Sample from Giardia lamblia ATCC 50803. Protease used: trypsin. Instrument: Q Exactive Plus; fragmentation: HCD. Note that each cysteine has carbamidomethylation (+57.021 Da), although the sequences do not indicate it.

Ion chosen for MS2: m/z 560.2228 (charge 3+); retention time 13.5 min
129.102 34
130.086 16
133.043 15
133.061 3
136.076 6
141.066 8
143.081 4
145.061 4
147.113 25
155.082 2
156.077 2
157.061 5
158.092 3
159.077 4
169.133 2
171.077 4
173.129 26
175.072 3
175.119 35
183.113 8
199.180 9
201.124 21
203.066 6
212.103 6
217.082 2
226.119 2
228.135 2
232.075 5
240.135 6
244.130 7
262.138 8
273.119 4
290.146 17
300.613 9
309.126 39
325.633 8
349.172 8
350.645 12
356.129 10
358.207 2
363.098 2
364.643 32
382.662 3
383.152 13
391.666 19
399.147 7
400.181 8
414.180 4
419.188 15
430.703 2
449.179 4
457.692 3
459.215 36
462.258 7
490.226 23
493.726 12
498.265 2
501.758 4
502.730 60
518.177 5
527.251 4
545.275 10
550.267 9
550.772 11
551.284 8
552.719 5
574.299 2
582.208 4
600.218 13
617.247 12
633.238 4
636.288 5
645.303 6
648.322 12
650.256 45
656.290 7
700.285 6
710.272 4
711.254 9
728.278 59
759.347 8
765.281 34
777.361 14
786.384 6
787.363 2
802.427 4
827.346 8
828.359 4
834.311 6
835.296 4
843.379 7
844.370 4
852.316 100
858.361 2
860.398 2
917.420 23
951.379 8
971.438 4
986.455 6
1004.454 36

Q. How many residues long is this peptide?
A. It has 14 residues.

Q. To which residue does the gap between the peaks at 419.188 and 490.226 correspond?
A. Subtraction gives 71.038, which matches the residue mass of alanine (A) (71.037).

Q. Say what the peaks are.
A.
133.04 → a1
158.09 → y1-NH3
175.07 → int SD-CO
175.12 → y1
203.07 → int SD
228.14 → int QV
232.08 → int CA
273.12 → y2-NH3
290.15 → y2
300.61 → b5^2
325.63 → y5^2
356.13 → b6-NH3^2
363.10 → int SDC
364.64 → b6^2
399.15 → b3
414.18 → b7^2
419.19 → y3
449.18 → b8-NH3^2
457.69 → b8^2
490.23 → y4
582.21 → b5-H2O
600.22 → b5
650.26 → y5
700.29 → y12-H2O^2
710.27 → b6-H2O
711.25 → b6-NH3
728.28 → b6
765.28 → y6
827.35 → b7
834.31 → y7-H2O
835.30 → y7-NH3
852.32 → y7
951.38 → y8

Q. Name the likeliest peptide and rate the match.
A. CTHSNQVSDCAEDR (prob. 0.99)